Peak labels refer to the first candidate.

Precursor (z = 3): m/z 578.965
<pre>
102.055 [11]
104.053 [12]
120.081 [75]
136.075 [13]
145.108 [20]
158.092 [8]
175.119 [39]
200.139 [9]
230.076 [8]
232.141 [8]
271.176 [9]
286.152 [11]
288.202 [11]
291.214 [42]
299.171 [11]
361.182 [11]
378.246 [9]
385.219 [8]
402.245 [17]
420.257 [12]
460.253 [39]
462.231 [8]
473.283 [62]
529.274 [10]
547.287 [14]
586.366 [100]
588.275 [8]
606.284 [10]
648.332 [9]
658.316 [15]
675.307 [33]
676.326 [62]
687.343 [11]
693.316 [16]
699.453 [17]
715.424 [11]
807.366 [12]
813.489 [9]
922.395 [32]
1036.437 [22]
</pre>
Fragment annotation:
- Imm-E, 102.06
- Imm-M, 104.05
- cleaved tag, 145.11
- y1-NH3, 158.09
- y1, 175.12
- DN internal, 230.08
- b1, 232.14
- y2-NH3, 271.18
- y2, 288.20
- LAN internal, 299.17
- y3-NH3, 385.22
- y3, 402.25
- b3, 460.25
- y4, 473.28
- b4-H2O, 529.27
- b4, 547.29
- y5, 586.37
- a5, 648.33
- b5-H2O, 658.32
- b5, 676.33
- y6, 699.45
- b6, 807.37
- y7, 813.49
- b7, 922.40
- b8, 1036.44
Sequence: [iTRAQ4plex]-SLN[Deamidated]SEMDNILANLR
Est. probability: 98%
Molecular formula: C69[13C]3H123N20[15N]O26S | Monoisotopic mass: 1733.8740 Da | Share of listed intensity explained: 67% | Bond coverage: 12 of 13 | Organism: Mus musculus | Measured neutral mass: 1733.873 Da

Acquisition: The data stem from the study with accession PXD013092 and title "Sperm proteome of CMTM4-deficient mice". Sample origin: Mus musculus. Recorded for this sample: material: sperm; itraq mix: Cmtm4 knockout and wild type. Digestion was done with trypsin. The instrument was Q Exactive.